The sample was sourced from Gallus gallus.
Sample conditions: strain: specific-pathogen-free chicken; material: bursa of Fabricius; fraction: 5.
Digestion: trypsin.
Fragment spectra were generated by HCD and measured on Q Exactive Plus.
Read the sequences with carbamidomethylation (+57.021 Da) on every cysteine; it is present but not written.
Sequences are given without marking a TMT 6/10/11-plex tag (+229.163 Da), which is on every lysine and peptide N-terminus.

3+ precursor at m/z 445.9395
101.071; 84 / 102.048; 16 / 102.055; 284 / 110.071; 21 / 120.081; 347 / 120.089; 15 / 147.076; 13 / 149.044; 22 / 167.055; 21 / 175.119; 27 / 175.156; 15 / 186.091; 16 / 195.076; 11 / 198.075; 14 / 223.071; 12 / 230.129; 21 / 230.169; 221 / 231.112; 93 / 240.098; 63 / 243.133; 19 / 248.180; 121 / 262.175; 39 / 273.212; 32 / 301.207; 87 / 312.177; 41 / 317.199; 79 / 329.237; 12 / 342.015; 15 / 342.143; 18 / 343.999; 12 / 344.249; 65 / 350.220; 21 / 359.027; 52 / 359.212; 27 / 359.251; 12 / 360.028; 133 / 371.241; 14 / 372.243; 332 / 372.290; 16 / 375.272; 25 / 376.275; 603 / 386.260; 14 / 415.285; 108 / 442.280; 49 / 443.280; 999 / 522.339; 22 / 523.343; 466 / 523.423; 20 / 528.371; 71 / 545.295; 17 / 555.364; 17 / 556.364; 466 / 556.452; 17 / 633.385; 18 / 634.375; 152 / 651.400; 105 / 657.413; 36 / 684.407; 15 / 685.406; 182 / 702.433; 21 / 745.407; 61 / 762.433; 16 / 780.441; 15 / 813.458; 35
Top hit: AAALEQFK (secure)
PTMs: only the fixed ones; Elemental formula: C56[13C]8H104N12[15N]2O16; Monoisotopic mass: 1334.7964 Da; Explained intensity: 79%; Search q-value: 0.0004; From protein: NAD(P) transhydrogenase, mitochondrial (NNT, A0A8V0YP51); Species: Gallus gallus; Observed mass: 1334.797 Da; Order not fixed by the main ion series: none
Peak annotations: y1 at 376.275 | y2 at 523.343 | y2++ at 262.175 | y3 at 651.400 | y4 at 780.441 | b1 at 301.207 | b2 at 372.243 | b3 at 443.280 | b4 at 556.364 | b5 at 685.406 | b6 at 813.458 | y1-NH3 at 359.251 | y3-NH3 at 634.375 | y4-H2O at 762.433 | a1 at 273.212 | a2 at 344.249 | a3 at 415.285 | a4 at 528.371 | a5 at 657.413 | int LE at 243.133 | immonium Q at 101.071 | immonium E at 102.055 | immonium F at 120.081 | whole tag at 230.169